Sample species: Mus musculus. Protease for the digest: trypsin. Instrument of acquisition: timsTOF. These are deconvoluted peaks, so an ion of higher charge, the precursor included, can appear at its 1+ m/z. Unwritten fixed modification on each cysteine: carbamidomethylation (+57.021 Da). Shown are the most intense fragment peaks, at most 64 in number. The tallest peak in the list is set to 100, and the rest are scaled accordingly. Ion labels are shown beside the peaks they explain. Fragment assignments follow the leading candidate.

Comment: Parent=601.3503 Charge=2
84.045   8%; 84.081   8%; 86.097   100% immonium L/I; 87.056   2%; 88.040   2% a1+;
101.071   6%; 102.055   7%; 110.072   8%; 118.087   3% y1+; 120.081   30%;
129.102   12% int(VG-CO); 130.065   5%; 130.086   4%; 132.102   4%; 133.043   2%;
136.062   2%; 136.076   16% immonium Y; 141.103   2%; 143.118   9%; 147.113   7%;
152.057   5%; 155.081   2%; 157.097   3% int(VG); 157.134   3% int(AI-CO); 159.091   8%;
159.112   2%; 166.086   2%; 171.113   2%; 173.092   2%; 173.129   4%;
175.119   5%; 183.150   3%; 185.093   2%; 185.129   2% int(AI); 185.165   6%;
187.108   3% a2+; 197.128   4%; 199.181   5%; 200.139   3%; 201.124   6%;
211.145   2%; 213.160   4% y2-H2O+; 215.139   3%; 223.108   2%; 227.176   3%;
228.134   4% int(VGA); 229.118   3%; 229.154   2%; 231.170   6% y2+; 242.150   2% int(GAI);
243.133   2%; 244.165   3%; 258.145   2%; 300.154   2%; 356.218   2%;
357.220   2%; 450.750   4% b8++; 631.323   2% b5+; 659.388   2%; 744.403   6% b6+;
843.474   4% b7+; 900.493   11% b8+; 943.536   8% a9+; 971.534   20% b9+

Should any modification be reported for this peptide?
No modification to report.

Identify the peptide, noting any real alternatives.
DVRPYIVGAIV (confidence 0.99)

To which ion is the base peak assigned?
m/z 86.097: immonium L/I, the immonium ion of leucine or isoleucine.